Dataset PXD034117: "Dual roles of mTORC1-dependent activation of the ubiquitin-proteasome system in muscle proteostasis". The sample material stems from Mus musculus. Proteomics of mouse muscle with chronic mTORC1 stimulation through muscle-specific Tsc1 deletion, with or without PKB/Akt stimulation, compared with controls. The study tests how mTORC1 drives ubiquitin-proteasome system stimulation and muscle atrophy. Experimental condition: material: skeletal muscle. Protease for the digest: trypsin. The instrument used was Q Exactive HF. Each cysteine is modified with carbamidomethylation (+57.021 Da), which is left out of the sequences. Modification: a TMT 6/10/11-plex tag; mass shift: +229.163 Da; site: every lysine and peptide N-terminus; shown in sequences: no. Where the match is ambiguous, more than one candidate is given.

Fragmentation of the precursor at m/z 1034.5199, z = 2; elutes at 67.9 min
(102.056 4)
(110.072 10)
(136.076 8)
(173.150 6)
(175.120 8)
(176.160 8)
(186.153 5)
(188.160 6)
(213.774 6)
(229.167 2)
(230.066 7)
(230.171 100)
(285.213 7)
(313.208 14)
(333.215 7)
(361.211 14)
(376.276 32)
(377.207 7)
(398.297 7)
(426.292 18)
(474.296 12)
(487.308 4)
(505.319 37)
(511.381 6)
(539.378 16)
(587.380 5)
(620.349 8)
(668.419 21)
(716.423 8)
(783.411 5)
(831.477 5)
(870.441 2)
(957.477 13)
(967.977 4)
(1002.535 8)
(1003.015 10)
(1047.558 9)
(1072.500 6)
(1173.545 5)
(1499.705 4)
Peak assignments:
102.056  immonium E
136.076  immonium Y
230.171  cleaved tag
376.276  y1+
377.207  b1+
426.292  b2-CH4SO+
487.308  y2-H2O+
505.319  y2+
539.378  b3-CH4SO+
620.349  y3+
668.419  b4-CH4SO+
783.411  y4+
870.441  y5+
957.477  y6+
1047.558  b7-CH4SO+
1072.500  y7+
1173.545  y8+
1499.705  b11-CH4SO+
Leading candidate: M[Oxidation]LLEYTDSSYDEK
ID confidence: 99%
Monoisotopic mass: 2067.0124 Da; Cleavages seen: 9 of 12; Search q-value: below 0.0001; Protein: Glutathione S-transferase Mu 1 (Gstm1, P10649); Species: Mus musculus